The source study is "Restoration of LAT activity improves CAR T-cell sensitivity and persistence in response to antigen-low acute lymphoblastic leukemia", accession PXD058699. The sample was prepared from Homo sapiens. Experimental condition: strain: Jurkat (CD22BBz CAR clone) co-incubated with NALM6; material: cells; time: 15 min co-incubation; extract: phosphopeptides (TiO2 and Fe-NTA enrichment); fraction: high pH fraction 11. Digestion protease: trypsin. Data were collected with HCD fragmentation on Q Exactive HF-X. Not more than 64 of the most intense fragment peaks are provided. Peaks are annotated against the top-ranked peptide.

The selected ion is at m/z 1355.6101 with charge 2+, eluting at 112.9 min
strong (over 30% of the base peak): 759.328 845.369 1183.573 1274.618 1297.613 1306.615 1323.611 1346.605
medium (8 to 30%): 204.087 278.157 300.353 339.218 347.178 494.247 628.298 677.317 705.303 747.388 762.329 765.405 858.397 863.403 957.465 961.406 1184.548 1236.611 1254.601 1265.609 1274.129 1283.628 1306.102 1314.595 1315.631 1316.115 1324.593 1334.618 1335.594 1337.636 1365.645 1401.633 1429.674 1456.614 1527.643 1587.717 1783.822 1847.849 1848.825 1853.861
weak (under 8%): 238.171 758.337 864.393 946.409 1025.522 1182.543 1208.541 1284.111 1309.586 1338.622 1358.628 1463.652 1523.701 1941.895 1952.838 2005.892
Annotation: 238.171 (y(2) +SK[Label:2H(4)]); 339.218 (y(3) +T); 628.298 (y(5) +C[Carbamidomethyl]E); 759.328 (y(6) +M); 858.397 (y(7) +V); 957.465 (y(8) +V); 1183.573 (y(10) +PE); 1254.601 (y(11) +A); 1401.633 (y(12) +M[Oxidation]); 1587.717 (y(13) +W); 1847.849 (y(15) +PY); 2005.892 (y(17) +GT); 278.157 (b(2) +R[Label:13C(6)]D); 705.303 (b(5) +S[Phospho]FI); 762.329 (b(6) +G); 1309.586 (b(10)); 1456.614 (b(11) +M[Oxidation]); 1527.643 (b(12) +A); 1236.611 (y(11)-H2O); 1337.636 (y(12)-CH4SO); 1941.895 (y(17)-CH4SO); 347.178 (b(3)-H3PO4); 494.247 (b(4)-H3PO4); 765.405 (b(7)-H3PO4); 845.369 (b(7)-H2O); 1025.522 (b(9)-H3PO4); 1358.628 (b(11)-H3PO4); 1429.674 (b(12)-H3PO4); 1463.652 (b(12)-CH4SO); 677.317 (a(5)); 1306.615 (prec-H3PO4^2); 1323.611 (prec-CH4SO^2); 1346.605 (prec-H2O^2)
Putative IDs:
  R[Label:13C(6)]DS[Phospho]FIGTPYWM[Oxidation]APEVVMC[Carbamidomethyl]ETSK[Label:2H(4)] (prob. 99%)
Elemental formula: C109[13C]6H171[2H]4N28O39PS3; Calculated monoisotopic mass: 2709.1923 Da; Mass error: +4.9 ppm; Explained intensity: 60%; Neutral mass: 2709.206 Da; Residues whose order the peaks leave open: R1-D2, S3-I5, P8-Y9, P13-E14, C18-E19, S21-K22